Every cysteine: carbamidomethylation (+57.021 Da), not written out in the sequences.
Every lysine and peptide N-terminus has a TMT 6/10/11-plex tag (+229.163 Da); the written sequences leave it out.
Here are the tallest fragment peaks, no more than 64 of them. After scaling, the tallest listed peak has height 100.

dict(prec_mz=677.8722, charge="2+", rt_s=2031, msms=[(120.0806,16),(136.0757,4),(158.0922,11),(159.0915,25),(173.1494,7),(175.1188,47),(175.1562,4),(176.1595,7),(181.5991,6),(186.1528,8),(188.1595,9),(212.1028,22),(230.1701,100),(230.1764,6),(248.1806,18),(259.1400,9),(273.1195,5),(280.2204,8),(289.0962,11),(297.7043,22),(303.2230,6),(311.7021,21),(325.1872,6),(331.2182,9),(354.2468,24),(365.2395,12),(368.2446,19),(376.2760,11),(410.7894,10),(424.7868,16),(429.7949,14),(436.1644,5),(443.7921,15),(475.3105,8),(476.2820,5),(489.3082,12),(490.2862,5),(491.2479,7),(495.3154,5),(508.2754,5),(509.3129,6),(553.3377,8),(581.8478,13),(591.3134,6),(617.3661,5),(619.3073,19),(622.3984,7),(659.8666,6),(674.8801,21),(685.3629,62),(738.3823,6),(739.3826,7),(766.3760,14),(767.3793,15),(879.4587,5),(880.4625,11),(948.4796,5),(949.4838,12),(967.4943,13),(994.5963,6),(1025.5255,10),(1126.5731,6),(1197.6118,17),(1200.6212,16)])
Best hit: TCQFLSITR 99%
Mods: only the fixed ones
Chemical formula: C56[13C]4H100N15[15N]O17S
Mass error: +1.5 ppm
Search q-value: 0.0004
From protein: Required for meiotic nuclear division 1 homolog (Rmnd1, E9PU34)
Protein positions: 390-398
Protein's organism: Rattus norvegicus
Precursor neutral mass: 1353.730 Da
Fragment matches:
tag ion 230.17
y1+ 175.12
b3+ 619.31
immonium F 120.08
b4+ 766.38
y1-NH3+ 158.09
y2-NH3+ 259.14
b1+ 331.22
b2+ 491.25
a4+ 738.38
a3+ 591.31
a1+ 303.22
b5+ 879.46
y4+ 476.28
b6-H2O+ 948.48

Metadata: organism=Rattus norvegicus. The sample: material: whole brain. Protease for the digest: trypsin. The fragmentation method was HCD, and the measurements were made on Orbitrap Fusion.